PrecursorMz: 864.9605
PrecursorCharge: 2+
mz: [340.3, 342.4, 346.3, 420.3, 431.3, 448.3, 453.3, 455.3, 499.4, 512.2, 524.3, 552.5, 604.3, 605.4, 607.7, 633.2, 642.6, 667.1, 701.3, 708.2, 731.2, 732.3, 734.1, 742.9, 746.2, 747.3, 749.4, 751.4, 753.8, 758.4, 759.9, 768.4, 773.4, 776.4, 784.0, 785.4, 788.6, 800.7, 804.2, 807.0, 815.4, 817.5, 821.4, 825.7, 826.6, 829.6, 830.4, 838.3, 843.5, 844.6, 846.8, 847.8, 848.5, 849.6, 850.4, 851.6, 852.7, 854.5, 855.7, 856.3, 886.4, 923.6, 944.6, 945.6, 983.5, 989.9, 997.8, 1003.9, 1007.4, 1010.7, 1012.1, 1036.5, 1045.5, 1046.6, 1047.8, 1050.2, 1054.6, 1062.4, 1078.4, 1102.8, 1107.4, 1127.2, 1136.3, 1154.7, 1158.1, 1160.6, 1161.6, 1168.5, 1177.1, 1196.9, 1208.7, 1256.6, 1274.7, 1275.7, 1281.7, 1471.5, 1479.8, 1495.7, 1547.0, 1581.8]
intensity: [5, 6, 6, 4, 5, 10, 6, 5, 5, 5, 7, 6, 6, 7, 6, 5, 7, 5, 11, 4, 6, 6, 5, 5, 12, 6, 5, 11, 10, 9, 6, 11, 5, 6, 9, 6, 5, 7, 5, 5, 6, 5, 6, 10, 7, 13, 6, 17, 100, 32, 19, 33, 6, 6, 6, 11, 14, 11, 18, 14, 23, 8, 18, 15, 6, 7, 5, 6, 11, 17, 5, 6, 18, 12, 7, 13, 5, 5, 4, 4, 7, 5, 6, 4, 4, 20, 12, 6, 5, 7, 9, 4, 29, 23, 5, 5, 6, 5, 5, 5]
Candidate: LNNLNDTTPANITLSK, probability 0.99
Modified residues: none
Chemical formula: C73H125N21O27
Precursor mass error: +0.6 ppm
Backbone bonds with an ion: 11 of 15
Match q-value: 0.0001
Observed mass: 1727.906 Da
Ions assigned: 843.5: y8 | 844.6: y8 M+1 | 1274.7: y12 | 886.4: b8 | 1275.7: y12 M+1 | 1160.6: y11 | 1045.5: y10 | 944.6: y9 | 1046.6: y10 M+1 | 1161.6: y11 M+1 | 751.4: y14^2+ | 768.4: b7-NH3 | 448.3: y4 | 1168.5: b11 | 1036.5: b10-H2O | 983.5: b9 | 785.4: b7 | 1495.7: b14 | 431.3: y4-NH3 | 1281.7: b12 | 455.3: b4 | 1054.6: b10 | 1256.6: y12-H2O

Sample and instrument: The study covers Bathymodiolus thermophilus and Bathymodiolus azoricus. Experimental condition: material: gill tissue. The digest was prepared with trypsin. Fragments were measured at unit resolution, so match them within 0.5 m/z.